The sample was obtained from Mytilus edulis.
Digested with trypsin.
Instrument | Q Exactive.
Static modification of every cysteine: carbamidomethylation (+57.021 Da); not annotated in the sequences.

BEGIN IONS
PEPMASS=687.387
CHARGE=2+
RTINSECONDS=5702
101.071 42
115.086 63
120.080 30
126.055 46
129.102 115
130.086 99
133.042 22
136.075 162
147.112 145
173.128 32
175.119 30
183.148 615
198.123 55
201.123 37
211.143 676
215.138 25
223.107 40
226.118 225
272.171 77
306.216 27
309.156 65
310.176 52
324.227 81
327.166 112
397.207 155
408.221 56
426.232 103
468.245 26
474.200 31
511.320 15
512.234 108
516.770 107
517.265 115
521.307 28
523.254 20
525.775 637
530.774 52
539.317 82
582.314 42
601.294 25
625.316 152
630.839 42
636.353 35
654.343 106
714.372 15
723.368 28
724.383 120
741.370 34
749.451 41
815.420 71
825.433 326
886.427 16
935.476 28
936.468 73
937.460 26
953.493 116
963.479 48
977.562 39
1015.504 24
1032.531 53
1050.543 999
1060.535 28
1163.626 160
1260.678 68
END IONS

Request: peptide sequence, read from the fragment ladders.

Precursor m/z = 687.387, charge = 2+, neutral mass = 1372.759 Da.

The y series is read from the C-terminus and starts from water plus a proton (19.018):
y1 147.112: +128.094 = K
y2 310.176: +163.064 = Y
y3 397.207: +87.031 = S
y4 512.234: +115.027 = D
y5 625.316: +113.082 = L/I
y6 724.383: +99.067 = V
y7 825.433: +101.050 = T
y8 953.493: +128.060 = Q
y9 1050.543: +97.050 = P
y10 1163.626: +113.083 = L/I
y11 1260.678: +97.052 = P
What is left from the last y ion to MH+: 113.09 = L/I

b series, read from the N-terminus, starting from a proton (1.007):
b2 211.143: +210.136 = possibly L/I + P (order not shown)
b3 324.227: +113.084 = L/I
b ion 749.451: +425.224 = unidentified residues
b ion 977.562: +228.111 = possibly D + L/I, or E + V, or M + P (order not shown)
End of the b ladder to MH+ - H2O: 378.19 = unidentified residues

Calculated mass 1372.760 Da; matched peptide IPLPQTVIDSYK. Telling L from I takes more than these masses.

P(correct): 99%
Annotated peaks: y1 at 147.112 | y2 at 310.176 | y3 at 397.207 | y4 at 512.234 | y5 at 625.316 | y6 at 724.383 | y7 at 825.433 | y8 at 953.493 | y9 at 1050.543 | y9++ at 525.775 | y10 at 1163.626 | y10++ at 582.314 | y11 at 1260.678 | y11++ at 630.839 | b2 at 211.143 | b3 at 324.227 | b7 at 749.451 | b9 at 977.562 | y1-H2O at 129.102 | y1-NH3 at 130.086 | y8-H2O at 935.476 | y8-NH3 at 936.468 | y8-H2O++ at 468.245 | y9-H2O at 1032.531 | y9-H2O++ at 516.770 | y9-NH3++ at 517.265 | b3-H2O at 306.216 | a2 at 183.148 | internal TV-CO at 173.128 | internal PQ-CO at 198.123 | internal TV at 201.123 | internal PQ at 226.118 | internal PQT-H2O at 309.156 | internal PQT at 327.166 | internal PQTV at 426.232 | internal PQTVI at 539.317 | internal PQTVID at 654.343 | Imm-Q at 101.071 | Imm-Y at 136.075